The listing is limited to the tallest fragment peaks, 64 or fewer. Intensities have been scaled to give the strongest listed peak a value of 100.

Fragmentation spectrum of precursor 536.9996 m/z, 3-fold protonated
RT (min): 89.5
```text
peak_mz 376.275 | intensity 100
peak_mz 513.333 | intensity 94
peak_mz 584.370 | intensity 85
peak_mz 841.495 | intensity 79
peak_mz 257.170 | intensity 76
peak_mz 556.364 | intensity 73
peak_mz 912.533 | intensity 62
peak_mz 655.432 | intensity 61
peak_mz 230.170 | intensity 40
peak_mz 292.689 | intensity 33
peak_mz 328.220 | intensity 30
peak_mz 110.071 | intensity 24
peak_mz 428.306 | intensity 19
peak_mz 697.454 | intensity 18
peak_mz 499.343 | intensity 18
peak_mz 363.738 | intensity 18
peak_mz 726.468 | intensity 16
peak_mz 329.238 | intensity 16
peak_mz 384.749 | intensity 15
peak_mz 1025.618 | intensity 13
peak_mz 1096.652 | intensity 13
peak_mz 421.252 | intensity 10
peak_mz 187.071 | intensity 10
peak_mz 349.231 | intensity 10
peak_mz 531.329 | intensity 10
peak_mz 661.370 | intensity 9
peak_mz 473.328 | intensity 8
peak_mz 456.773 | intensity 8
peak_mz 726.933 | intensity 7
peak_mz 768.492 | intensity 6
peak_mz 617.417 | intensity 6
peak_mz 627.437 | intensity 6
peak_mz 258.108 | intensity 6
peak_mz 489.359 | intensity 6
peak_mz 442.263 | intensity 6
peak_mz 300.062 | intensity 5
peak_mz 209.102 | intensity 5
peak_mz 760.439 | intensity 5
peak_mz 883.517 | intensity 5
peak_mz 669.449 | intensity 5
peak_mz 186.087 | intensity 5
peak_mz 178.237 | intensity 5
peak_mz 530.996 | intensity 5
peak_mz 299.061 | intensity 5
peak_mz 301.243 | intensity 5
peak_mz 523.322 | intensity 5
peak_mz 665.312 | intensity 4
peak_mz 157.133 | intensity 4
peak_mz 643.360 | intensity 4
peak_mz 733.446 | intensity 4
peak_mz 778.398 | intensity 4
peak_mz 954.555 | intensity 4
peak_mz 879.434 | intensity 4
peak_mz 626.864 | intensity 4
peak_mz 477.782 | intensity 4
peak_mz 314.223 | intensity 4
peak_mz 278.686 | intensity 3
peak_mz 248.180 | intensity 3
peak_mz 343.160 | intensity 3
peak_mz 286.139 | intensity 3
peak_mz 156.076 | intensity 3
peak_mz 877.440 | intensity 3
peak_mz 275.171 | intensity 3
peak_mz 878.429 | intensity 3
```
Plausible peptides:
1. [+229.1629]-VVAGVAN[+0.9840]ALAHK[+229.1629] 0.99
Molecular formula: C67[13C]8H127N17[15N]2O19; Neutral mass: 1607.977 Da; Residues whose order the peaks leave open: none
Peak labels: y1 at 376.275 | y2 at 513.333 | y3 at 584.370 | b7 at 841.495 | y2^2 at 257.170 | b4 at 556.364 | b8 at 912.533 | b5 at 655.432 | whole tag at 230.170 | y3^2 at 292.689 | H immonium at 110.071 | b2 at 428.306 | y4 at 697.454 | b3 at 499.343 | b6 at 726.468 | b1 at 329.238 | y5^2 at 384.749 | b9 at 1025.618 | b10 at 1096.652 | internal AN[+0.9840] at 187.071 | y4^2 at 349.231 | y5 at 768.492 | a5 at 627.437 | internal AN[+0.9840]A at 258.108 | y6^2 at 442.263 | internal AH at 209.102 | y6 at 883.517 | prec-H2O^3 at 530.996 | a1 at 301.243 | y7 at 954.555 | y7^2 at 477.782 | internal GVAN[+0.9840] at 343.160 | internal VAN[+0.9840] at 286.139

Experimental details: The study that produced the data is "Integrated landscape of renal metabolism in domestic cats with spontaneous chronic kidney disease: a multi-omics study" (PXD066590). Material from Felis catus was analysed. Sample conditions: material: kidney cortex. The protease used was trypsin. Instrument for these spectra: Orbitrap Fusion Lumos.